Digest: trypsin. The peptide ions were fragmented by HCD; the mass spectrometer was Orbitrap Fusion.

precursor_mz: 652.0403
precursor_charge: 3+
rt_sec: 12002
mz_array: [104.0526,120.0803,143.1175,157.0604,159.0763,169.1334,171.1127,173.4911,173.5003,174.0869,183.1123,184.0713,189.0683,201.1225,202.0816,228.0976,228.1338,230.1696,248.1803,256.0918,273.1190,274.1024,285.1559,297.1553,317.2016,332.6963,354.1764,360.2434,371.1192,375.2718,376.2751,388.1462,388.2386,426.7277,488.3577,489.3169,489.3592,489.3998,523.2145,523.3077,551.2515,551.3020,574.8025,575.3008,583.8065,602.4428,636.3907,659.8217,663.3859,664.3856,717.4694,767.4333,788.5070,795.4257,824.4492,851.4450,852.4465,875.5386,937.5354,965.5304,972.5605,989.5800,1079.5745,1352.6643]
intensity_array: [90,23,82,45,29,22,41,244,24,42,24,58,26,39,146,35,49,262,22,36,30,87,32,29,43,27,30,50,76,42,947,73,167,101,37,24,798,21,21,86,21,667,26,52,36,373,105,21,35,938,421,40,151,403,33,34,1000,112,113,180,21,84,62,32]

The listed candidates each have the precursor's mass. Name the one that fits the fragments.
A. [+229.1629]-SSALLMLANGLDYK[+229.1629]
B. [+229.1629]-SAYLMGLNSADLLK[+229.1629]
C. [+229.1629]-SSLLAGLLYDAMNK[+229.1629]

B.

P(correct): 99%
Assigned peaks: b6 852.45, y1 376.28, b4 664.39, y2 489.36, b3 551.30, y4 717.47, b5 795.43, y3 602.44, whole tag 230.17, b7 965.53, b2 388.24, y5 788.51, internal NS 202.08, a7 937.54, y6 875.54, a4 636.39, Imm-M 104.05, internal SAD 274.10, a3 523.31, y7 989.58, internal GL-CO 143.12, internal NSAD 388.15, b8 1079.57, internal NS-H2O 184.07, a2 360.24, internal LN 228.13, b1 317.20, internal NS-CO 174.09, internal GL 171.11, a5 767.43, internal SAD-H2O 256.09, a6 824.45, b11 1352.66, internal GLN 285.16, internal NSA 273.12, internal SA 159.08, internal MG 189.07, y7-NH3 972.56